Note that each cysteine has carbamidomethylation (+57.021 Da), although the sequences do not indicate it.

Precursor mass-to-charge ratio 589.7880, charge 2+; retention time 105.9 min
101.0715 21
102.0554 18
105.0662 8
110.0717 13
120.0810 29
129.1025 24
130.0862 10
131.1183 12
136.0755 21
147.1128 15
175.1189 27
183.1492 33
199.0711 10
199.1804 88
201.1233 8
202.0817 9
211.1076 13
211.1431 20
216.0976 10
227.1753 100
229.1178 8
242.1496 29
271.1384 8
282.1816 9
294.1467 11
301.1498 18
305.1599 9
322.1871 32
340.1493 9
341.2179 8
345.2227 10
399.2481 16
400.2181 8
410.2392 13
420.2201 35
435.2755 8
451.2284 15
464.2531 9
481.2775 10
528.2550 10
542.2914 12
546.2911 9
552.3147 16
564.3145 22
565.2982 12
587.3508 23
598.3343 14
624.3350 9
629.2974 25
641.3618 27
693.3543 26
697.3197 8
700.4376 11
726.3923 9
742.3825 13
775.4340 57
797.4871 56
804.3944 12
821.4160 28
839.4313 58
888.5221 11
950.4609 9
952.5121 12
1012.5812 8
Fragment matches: 175.12 = y1 +R | 322.19 = y2 +F | 451.23 = y3 +E | 564.31 = y4 +L | 693.35 = y5 +E | 821.42 = y6 +Q | 950.46 = y7 +E | 229.12 = b2 +[Formyl]-LS | 305.16 = y2-NH3 | 804.39 = y6-NH3 | 211.11 = b2-H2O | 340.15 = b3-H2O | 201.12 = a2 | 101.07 = imm(Q) | 102.06 = imm(E) | 120.08 = imm(F)
Sequence: [Formyl]-LSEQELEFR - 70%; LS[Formyl]EQELEFR - 15%
Protein: MICOS complex subunit Mic60 (Immt, Q8CAQ8); Protein positions: 516-524; Organism: Mus musculus; Measured neutral mass: 1177.561 Da

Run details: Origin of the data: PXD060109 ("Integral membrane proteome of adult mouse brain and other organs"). The sample under study is from Mus musculus. The sample: genotype: wild type; material: heart; extract: integral membrane fraction (carbonate-extracted); time: adult. Enzyme used for proteolysis: trypsin.